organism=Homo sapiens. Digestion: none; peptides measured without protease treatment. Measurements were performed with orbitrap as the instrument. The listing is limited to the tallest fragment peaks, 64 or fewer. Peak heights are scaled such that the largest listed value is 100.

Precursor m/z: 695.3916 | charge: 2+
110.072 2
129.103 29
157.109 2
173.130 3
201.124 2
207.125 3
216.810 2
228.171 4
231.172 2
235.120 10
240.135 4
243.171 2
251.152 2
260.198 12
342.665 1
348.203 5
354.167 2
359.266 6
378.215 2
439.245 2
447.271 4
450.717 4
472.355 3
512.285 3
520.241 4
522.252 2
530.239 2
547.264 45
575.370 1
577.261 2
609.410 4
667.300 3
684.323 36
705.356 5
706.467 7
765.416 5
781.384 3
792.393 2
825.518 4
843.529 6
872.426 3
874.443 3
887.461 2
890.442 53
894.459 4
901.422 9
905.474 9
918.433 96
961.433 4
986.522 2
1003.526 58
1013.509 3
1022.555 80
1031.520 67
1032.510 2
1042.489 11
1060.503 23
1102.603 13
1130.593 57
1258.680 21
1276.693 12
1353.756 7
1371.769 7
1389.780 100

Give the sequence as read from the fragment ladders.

Given a precursor m/z of 695.3916 and a charge of 2+, the neutral mass equals 1388.769 Da.

y ions read from the C-terminal end; the starting point is water plus a proton (19.018):
y2 260.198: +241.180 = possibly K + L/I
y3 359.266: +99.068 = V
y4 472.355: +113.089 = L/I
y5 609.410: +137.055 = H
y6 706.467: +97.057 = P
y7 843.529: +137.062 = H
Whole peptide (MH+) minus the last y ion: 546.25 = unidentified residues

b fragments, read from the N-terminus, starting with one proton (1.007):
b? 547.264: +546.257 = unidentified residues
b? 684.323: +137.059 = H
b? 781.384: +97.061 = P
b? 918.433: +137.049 = H
b? 1031.520: +113.087 = L/I
b? 1130.593: +99.073 = V
b? 1258.680: +128.087 = K
Remainder from the last b ion to MH+ minus water: 113.09 = L/I

The steps fix [546.257]HPHLVKL, where a mass stands for residues that they leave open. Each L may be isoleucine.

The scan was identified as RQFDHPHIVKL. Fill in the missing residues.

Gap 546.257 -> RQFD (546.255)
Total: 1388.768 Da calculated, 1388.769 Da from the precursor.

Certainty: very high, 99%
Ion assignments: 110.072 is H immonium, 207.125 is internal HP-CO, 228.171 is internal VK, 235.120 is internal HP, 243.171 is y2-NH3, 251.152 is internal HI, 260.198 is y2, 342.665 is b5^2+, 348.203 is internal PHI, 359.266 is y3, 447.271 is internal PHIV, 450.717 is b7-H2O^2+, 472.355 is y4, 530.239 is b4-NH3, 547.264 is b4, 575.370 is internal PHIVK, 609.410 is y5, 667.300 is b5-NH3, 684.323 is b5, 706.467 is y6, 781.384 is b6, 843.529 is y7, 890.442 is a7, 918.433 is b7, 1003.526 is a8, 1013.509 is b8-H2O, 1031.520 is b8, 1130.593 is b9, 1258.680 is b10, 1389.780 is parent